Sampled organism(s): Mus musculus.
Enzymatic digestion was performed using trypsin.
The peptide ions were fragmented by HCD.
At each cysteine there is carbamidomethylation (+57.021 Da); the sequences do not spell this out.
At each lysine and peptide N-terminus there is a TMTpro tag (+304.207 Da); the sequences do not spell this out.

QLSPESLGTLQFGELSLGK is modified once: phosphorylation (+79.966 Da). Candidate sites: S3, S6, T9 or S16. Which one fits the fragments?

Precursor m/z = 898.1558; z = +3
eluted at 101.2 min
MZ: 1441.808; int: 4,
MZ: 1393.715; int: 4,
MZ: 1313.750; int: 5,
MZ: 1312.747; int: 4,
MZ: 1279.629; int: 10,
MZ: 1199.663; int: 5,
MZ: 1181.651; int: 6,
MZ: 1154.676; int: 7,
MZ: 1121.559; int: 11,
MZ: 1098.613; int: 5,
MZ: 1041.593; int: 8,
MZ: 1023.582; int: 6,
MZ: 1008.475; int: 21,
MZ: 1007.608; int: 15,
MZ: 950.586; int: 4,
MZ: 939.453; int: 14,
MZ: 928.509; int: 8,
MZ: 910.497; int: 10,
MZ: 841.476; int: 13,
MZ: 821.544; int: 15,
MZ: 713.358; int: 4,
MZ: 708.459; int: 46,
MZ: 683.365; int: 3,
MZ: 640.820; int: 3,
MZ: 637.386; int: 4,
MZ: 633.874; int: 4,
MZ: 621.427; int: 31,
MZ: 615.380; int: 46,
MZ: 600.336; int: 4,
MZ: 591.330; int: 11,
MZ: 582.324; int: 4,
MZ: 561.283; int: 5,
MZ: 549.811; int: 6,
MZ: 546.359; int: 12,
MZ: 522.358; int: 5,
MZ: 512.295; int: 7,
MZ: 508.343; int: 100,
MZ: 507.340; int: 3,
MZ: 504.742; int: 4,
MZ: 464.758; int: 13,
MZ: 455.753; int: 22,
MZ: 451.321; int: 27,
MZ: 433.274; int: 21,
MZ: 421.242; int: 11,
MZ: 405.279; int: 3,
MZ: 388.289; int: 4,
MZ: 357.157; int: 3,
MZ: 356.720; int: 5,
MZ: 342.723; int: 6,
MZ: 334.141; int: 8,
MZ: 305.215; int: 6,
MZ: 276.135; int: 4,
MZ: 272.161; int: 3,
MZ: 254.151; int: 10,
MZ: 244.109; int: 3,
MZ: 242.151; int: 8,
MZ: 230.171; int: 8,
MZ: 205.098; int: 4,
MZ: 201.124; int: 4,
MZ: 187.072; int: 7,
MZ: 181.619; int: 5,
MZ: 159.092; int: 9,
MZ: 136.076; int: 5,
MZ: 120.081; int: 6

Assigned site S3: QLS[Phospho]PESLGTLQFGELSLGK. S3 fits b3 at 713.358 and b5 at 939.453; the alternative, S6, fails to. There is a fit between b3 at 713.358 and b5 at 939.453 and S3, and none between b3 at 713.358 and b5 at 939.453 and T9. Looking at y4 at 708.459, y5 at 821.544 and y7 at 1007.608, the match is with S3, not with S16.

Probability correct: 99%
Identified fragments:
y1	451.32
y2	508.34
y3	621.43
y4	708.46
y5	821.54
y6	950.59
y7	1007.61
y8	1154.68
b1	433.27
b2	546.36
b3	713.36
b5	939.45
b3-H3PO4	615.38
b5-H3PO4	841.48
b6-H3PO4	928.51
b6-H2O	1008.48
b7-H3PO4	1041.59
b7-H2O	1121.56
b8-H3PO4	1098.61
b9-H3PO4	1199.66
b9-H2O	1279.63
b10-H3PO4	1312.75
a1	405.28
int GE	187.07
int SL	201.12
int FG	205.10
int LQ	242.15
int LGT-H2O	254.15
int LGT	272.16
int QF	276.14
int FGE	334.14
immonium F	120.08
whole tag	305.22
b10-H3PO4 13C	1313.75